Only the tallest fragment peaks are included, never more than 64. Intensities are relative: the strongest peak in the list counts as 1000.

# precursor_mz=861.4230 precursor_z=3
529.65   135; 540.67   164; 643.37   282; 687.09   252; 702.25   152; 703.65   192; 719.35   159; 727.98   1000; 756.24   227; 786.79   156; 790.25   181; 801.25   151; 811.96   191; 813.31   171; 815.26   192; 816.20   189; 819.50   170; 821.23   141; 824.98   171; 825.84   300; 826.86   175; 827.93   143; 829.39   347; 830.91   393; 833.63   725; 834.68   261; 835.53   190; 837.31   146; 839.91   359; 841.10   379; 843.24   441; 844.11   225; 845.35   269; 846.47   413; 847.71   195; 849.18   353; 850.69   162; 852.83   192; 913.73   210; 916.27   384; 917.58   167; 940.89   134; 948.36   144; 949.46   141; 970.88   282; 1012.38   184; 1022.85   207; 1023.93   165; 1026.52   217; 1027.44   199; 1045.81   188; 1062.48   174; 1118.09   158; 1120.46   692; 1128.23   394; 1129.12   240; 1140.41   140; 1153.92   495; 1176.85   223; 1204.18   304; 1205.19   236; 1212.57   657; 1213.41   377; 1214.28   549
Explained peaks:
mz,ion
849.18,y5
727.98,y10++
833.63,y12++
913.73,y13++
1120.46,y16++
756.24,b4
916.27,b5
1128.23,b7
687.09,b9++
1045.81,b13++
1153.92,b15++
1204.18,b16++
1129.12,b7 M+1
Hits:
* (+229.16)-LWNLC(+57.02)PDNMEAC(+57.02)K(+229.16)SETR	almost certain
Modifications: a TMT 6/10/11-plex tag on the N-terminus, carbamidomethylation on C5, carbamidomethylation on C12 and a TMT 6/10/11-plex tag on K13
Molecular formula: C103[13C]8H178N28[15N]2O34S3
Error: -0.8 ppm
Explained intensity: 32%
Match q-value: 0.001
Observed mass: 2581.247 Da
Residues the ladder does not order: W2-L4, P6-D7, N8-M9, E10-C12, S14-E15

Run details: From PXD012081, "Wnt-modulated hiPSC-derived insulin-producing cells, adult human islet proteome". Organism of origin: Homo sapiens. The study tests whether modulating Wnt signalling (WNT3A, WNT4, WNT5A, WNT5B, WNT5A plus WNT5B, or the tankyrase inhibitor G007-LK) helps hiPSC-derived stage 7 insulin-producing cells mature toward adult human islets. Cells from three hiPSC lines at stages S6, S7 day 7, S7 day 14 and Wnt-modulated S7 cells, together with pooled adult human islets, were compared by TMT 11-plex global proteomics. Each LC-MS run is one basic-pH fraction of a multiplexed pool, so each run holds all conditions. Sample conditions: run type: fraction series; material: hiPSC-derived pancreatic endocrine cells and adult pancreatic islets (mixed in TMT pool); extract: basic pH reversed-phase peptide fraction. Proteins were digested with trypsin. Spectra from Orbitrap Fusion, fragmentation method CID. MS2 resolution: low (0.5 m/z tolerance).